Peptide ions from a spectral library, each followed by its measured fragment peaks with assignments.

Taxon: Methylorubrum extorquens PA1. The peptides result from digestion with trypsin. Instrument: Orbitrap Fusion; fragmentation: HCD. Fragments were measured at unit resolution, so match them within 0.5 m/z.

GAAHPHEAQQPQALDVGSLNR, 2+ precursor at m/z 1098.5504
Mz 175.11 Int 130 <y1>
Mz 309.20 Int 217 <a4>
Mz 329.12 Int 103
Mz 337.20 Int 483 <b4>
Mz 338.33 Int 104
Mz 402.18 Int 186 <y3>
Mz 416.58 Int 161
Mz 435.31 Int 99
Mz 571.42 Int 201 <b6>
Mz 624.56 Int 94
Mz 645.46 Int 645 <y6>
Mz 652.97 Int 113
Mz 656.98 Int 112
Mz 676.34 Int 150
Mz 700.51 Int 203 <b7>
Mz 713.47 Int 100 <y13^2>
Mz 760.44 Int 113 <y7>
Mz 765.93 Int 100
Mz 767.67 Int 93
Mz 771.52 Int 221 <b8>
Mz 817.65 Int 158
Mz 823.72 Int 237
Mz 824.37 Int 128
Mz 826.06 Int 179 <b16^2>
Mz 862.73 Int 117
Mz 873.72 Int 216 <y8>
Mz 874.49 Int 213
Mz 882.56 Int 107 <b9-17>
Mz 899.84 Int 272
Mz 911.61 Int 166
Mz 912.65 Int 108
Mz 921.94 Int 191
Mz 930.57 Int 999 <y17^2>
Mz 931.22 Int 621
Mz 931.84 Int 184
Mz 935.68 Int 666
Mz 936.47 Int 211
Mz 967.53 Int 107
Mz 990.18 Int 236
Mz 991.36 Int 136
Mz 997.75 Int 114
Mz 999.60 Int 440
Mz 1000.87 Int 249
Mz 1027.63 Int 508 <b10>
Mz 1028.57 Int 259 <b10 M+1>
Mz 1034.68 Int 244 <y19^2>
Mz 1035.30 Int 195
Mz 1073.09 Int 132
Mz 1081.91 Int 184
Mz 1089.93 Int 221 <parent-18^2>
Mz 1090.65 Int 225
Mz 1169.78 Int 374 <y11>
Mz 1170.82 Int 546
Mz 1172.01 Int 94
Mz 1190.72 Int 96
Mz 1252.73 Int 140 <b12>
Mz 1297.73 Int 130 <y12>
Mz 1425.86 Int 107 <y13>
Mz 1455.81 Int 96
Mz 1551.91 Int 198 <b15>
Mz 1552.91 Int 193 <b15 M+1>
Mz 1627.23 Int 127
Mz 1860.03 Int 280 <y17>
Mz 1861.11 Int 240 <y17 M+1>
Match confidence: near certain

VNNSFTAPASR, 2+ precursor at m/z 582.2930
Mz 120.00 Int 71 <imm. F>
Mz 169.17 Int 96
Mz 174.04 Int 66
Mz 175.12 Int 209 <y1>
Mz 197.20 Int 165 <b2-17>
Mz 201.11 Int 85
Mz 214.09 Int 599 <b2>
Mz 215.25 Int 171
Mz 229.07 Int 181
Mz 278.11 Int 83
Mz 298.24 Int 79
Mz 299.42 Int 109
Mz 306.24 Int 116
Mz 310.10 Int 66 <b3-18>
Mz 316.23 Int 115 <y3-17>
Mz 321.31 Int 132
Mz 328.20 Int 82 <b3>
Mz 331.80 Int 74
Mz 339.21 Int 141
Mz 352.38 Int 72
Mz 359.98 Int 144
Mz 370.17 Int 115
Mz 380.10 Int 118
Mz 392.23 Int 99
Mz 397.26 Int 86 <b4-18>
Mz 400.62 Int 96
Mz 415.37 Int 86 <b4>
Mz 418.25 Int 66
Mz 427.59 Int 107
Mz 430.27 Int 818 <y4>
Mz 442.11 Int 69
Mz 446.34 Int 95
Mz 449.99 Int 103
Mz 493.30 Int 67
Mz 501.35 Int 550 <y5>
Mz 515.68 Int 112
Mz 516.81 Int 83
Mz 523.36 Int 60
Mz 528.50 Int 144
Mz 529.55 Int 126
Mz 532.64 Int 83
Mz 547.43 Int 63
Mz 556.50 Int 300
Mz 564.37 Int 114
Mz 565.42 Int 188
Mz 569.55 Int 61
Mz 573.10 Int 165
Mz 573.81 Int 106
Mz 578.33 Int 73
Mz 579.73 Int 106
Mz 601.32 Int 65
Mz 602.43 Int 999 <y6>
Mz 603.51 Int 184 <y6 M+1>
Mz 612.44 Int 81
Mz 719.79 Int 66
Mz 731.47 Int 82 <y7-18>
Mz 749.56 Int 600 <y7>
Mz 750.60 Int 81 <y7 M+1>
Mz 751.73 Int 101
Mz 836.58 Int 292 <y8>
Mz 890.56 Int 68
Mz 932.62 Int 77 <y9-18>
Mz 933.80 Int 99
Mz 950.66 Int 309 <y9>
Match confidence: near certain

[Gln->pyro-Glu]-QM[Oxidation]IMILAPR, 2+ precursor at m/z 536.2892
Mz 120.14 Int 84
Mz 133.18 Int 176
Mz 134.12 Int 190
Mz 147.15 Int 188
Mz 147.96 Int 54
Mz 167.14 Int 163
Mz 169.00 Int 79
Mz 175.15 Int 236 <y1>
Mz 177.11 Int 108
Mz 187.02 Int 55
Mz 195.01 Int 77
Mz 200.95 Int 57
Mz 208.92 Int 77
Mz 221.01 Int 71
Mz 223.20 Int 78
Mz 245.14 Int 79
Mz 255.10 Int 74 <y2-17>
Mz 258.99 Int 430 <b2>
Mz 272.26 Int 279 <y2>
Mz 273.06 Int 99
Mz 281.04 Int 307
Mz 282.12 Int 137
Mz 284.82 Int 67
Mz 286.34 Int 63
Mz 298.29 Int 74
Mz 299.09 Int 273
Mz 341.08 Int 111
Mz 343.15 Int 568 <y3>
Mz 344.24 Int 123
Mz 345.16 Int 73
Mz 359.10 Int 110
Mz 367.39 Int 73
Mz 372.11 Int 877 <b3>
Mz 372.99 Int 101 <b3 M+1>
Mz 382.35 Int 60
Mz 388.44 Int 171
Mz 392.42 Int 61
Mz 398.28 Int 61
Mz 415.09 Int 292
Mz 417.42 Int 146
Mz 427.30 Int 286
Mz 428.40 Int 65
Mz 440.43 Int 57
Mz 451.33 Int 64
Mz 456.27 Int 999 <y4>
Mz 458.62 Int 64
Mz 463.27 Int 102
Mz 473.35 Int 82
Mz 503.21 Int 666 <b4>
Mz 505.32 Int 94
Mz 518.36 Int 117
Mz 519.72 Int 97
Mz 532.44 Int 61
Mz 569.51 Int 549 <y5>
Mz 596.63 Int 63
Mz 616.63 Int 185
Mz 619.15 Int 75
Mz 631.93 Int 62
Mz 654.09 Int 101
Mz 666.38 Int 63
Mz 677.07 Int 66
Mz 700.60 Int 340 <y6>
Mz 769.64 Int 93
Mz 827.80 Int 59
Match confidence: near certain

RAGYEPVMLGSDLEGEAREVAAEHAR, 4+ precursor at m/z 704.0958
Mz 136.00 Int 147 <imm. Y>
Mz 169.18 Int 96
Mz 327.13 Int 56
Mz 337.61 Int 76
Mz 338.74 Int 89
Mz 373.34 Int 86
Mz 387.26 Int 142 <b7^2>
Mz 446.33 Int 57
Mz 448.28 Int 86 <b4>
Mz 453.25 Int 143
Mz 495.60 Int 57
Mz 513.24 Int 72
Mz 518.53 Int 59
Mz 538.09 Int 74 <b10^2>
Mz 555.48 Int 82 <y10^2>
Mz 571.13 Int 106
Mz 575.58 Int 98
Mz 577.40 Int 368 <b5>
Mz 578.58 Int 132 <b5 M+1>
Mz 583.65 Int 96
Mz 593.90 Int 84
Mz 597.88 Int 68
Mz 630.06 Int 64
Mz 631.54 Int 146
Mz 632.50 Int 70
Mz 637.87 Int 180
Mz 641.34 Int 80
Mz 648.50 Int 340 <y12^2>
Mz 649.32 Int 65
Mz 671.43 Int 61
Mz 679.57 Int 85
Mz 680.99 Int 105
Mz 687.99 Int 73
Mz 696.09 Int 88
Mz 697.21 Int 80
Mz 713.07 Int 306 <y13^2>
Mz 723.42 Int 66
Mz 730.81 Int 101
Mz 742.82 Int 70
Mz 745.49 Int 56 <a7>
Mz 769.40 Int 257 <y14^2>
Mz 770.26 Int 116
Mz 771.14 Int 76
Mz 773.66 Int 460 <b7>
Mz 774.67 Int 104 <b7 M+1>
Mz 777.50 Int 63
Mz 785.19 Int 84
Mz 800.10 Int 60
Mz 821.11 Int 64
Mz 827.13 Int 179 <y15^2>
Mz 827.84 Int 162
Mz 852.79 Int 56
Mz 870.74 Int 208 <y16^2>
Mz 882.53 Int 64 <y8>
Mz 890.57 Int 83
Mz 899.43 Int 999
Mz 900.50 Int 71
Mz 904.52 Int 188 <b8>
Mz 941.09 Int 95
Mz 955.73 Int 218 <y18^2>
Mz 956.69 Int 59
Mz 1021.37 Int 205 <y19^2>
Mz 1022.20 Int 65
Mz 1111.00 Int 68
Match confidence: near certain

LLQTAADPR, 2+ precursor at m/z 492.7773
Mz 120.15 Int 56
Mz 127.16 Int 66
Mz 129.13 Int 41
Mz 130.14 Int 28
Mz 145.05 Int 390
Mz 173.12 Int 157
Mz 175.08 Int 175 <y1>
Mz 187.16 Int 27
Mz 199.19 Int 184 <a2>
Mz 212.18 Int 43
Mz 227.21 Int 84 <b2>
Mz 229.10 Int 35
Mz 230.07 Int 36
Mz 242.10 Int 54
Mz 242.84 Int 33
Mz 254.15 Int 28 <y2-18>
Mz 258.09 Int 28
Mz 267.06 Int 32
Mz 272.21 Int 999 <y2>
Mz 273.19 Int 55
Mz 327.07 Int 40
Mz 339.52 Int 33
Mz 354.23 Int 33
Mz 355.25 Int 65 <b3>
Mz 360.69 Int 27
Mz 371.27 Int 31
Mz 379.37 Int 44
Mz 380.20 Int 59
Mz 383.43 Int 32
Mz 389.19 Int 72
Mz 397.18 Int 43
Mz 405.67 Int 46
Mz 406.98 Int 29
Mz 438.23 Int 35 <b4-18>
Mz 440.24 Int 31 <y4-18>
Mz 447.35 Int 33
Mz 452.32 Int 32
Mz 457.22 Int 31
Mz 458.25 Int 39 <y4>
Mz 460.60 Int 32
Mz 469.12 Int 119
Mz 470.25 Int 30
Mz 483.55 Int 52
Mz 484.43 Int 74
Mz 485.33 Int 28
Mz 487.42 Int 38
Mz 529.41 Int 74 <y5>
Mz 532.36 Int 37
Mz 552.49 Int 31
Mz 565.26 Int 32
Mz 595.69 Int 33
Mz 609.51 Int 116
Mz 610.42 Int 67
Mz 630.46 Int 131 <y6>
Mz 631.41 Int 36 <y6 M+1>
Mz 670.54 Int 26
Mz 696.53 Int 105 <b7-17>
Mz 697.61 Int 39 <b7-17 M+1>
Mz 741.44 Int 30 <y7-17>
Mz 758.61 Int 75
Mz 765.49 Int 30
Mz 811.62 Int 152
Mz 812.50 Int 126
Mz 882.76 Int 28
Match confidence: near certain

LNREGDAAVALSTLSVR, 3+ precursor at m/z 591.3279
Mz 171.12 Int 136
Mz 173.04 Int 109
Mz 175.12 Int 121 <y1>
Mz 185.12 Int 75
Mz 300.86 Int 108
Mz 355.36 Int 75
Mz 356.19 Int 93
Mz 361.27 Int 234 <y3>
Mz 365.05 Int 105
Mz 370.70 Int 229
Mz 392.34 Int 87
Mz 397.16 Int 75
Mz 398.95 Int 102
Mz 406.08 Int 102
Mz 414.48 Int 162 <b8^2>
Mz 441.02 Int 117
Mz 443.01 Int 112
Mz 449.89 Int 245
Mz 457.36 Int 90 <y4-17>
Mz 463.74 Int 203 <b9^2>
Mz 471.06 Int 111
Mz 471.74 Int 98
Mz 474.33 Int 188 <y4>
Mz 487.43 Int 127
Mz 491.41 Int 173
Mz 498.51 Int 77
Mz 499.57 Int 157 <b10^2>
Mz 506.68 Int 192
Mz 507.57 Int 164
Mz 515.20 Int 118
Mz 528.20 Int 267
Mz 561.52 Int 140
Mz 565.30 Int 163
Mz 568.22 Int 92
Mz 571.11 Int 251
Mz 572.96 Int 73
Mz 575.44 Int 297 <y5>
Mz 576.38 Int 98 <y5 M+1>
Mz 580.86 Int 153
Mz 620.99 Int 127
Mz 626.55 Int 121
Mz 628.94 Int 102
Mz 629.68 Int 88
Mz 644.49 Int 89 <y6-18>
Mz 651.17 Int 203
Mz 662.55 Int 999 <y6>
Mz 663.36 Int 157 <y6 M+1>
Mz 685.45 Int 80 <b6>
Mz 714.42 Int 150
Mz 736.07 Int 212
Mz 736.77 Int 250
Mz 741.34 Int 93
Mz 756.59 Int 118
Mz 775.60 Int 368 <y7>
Mz 776.73 Int 127 <y7 M+1>
Mz 783.92 Int 92
Mz 791.48 Int 192
Mz 827.47 Int 578 <b8>
Mz 828.60 Int 219 <b8 M+1>
Mz 846.63 Int 274 <y8>
Mz 898.70 Int 137
Mz 926.78 Int 105
Mz 997.63 Int 169 <b10>
Mz 998.68 Int 152
Match confidence: near certain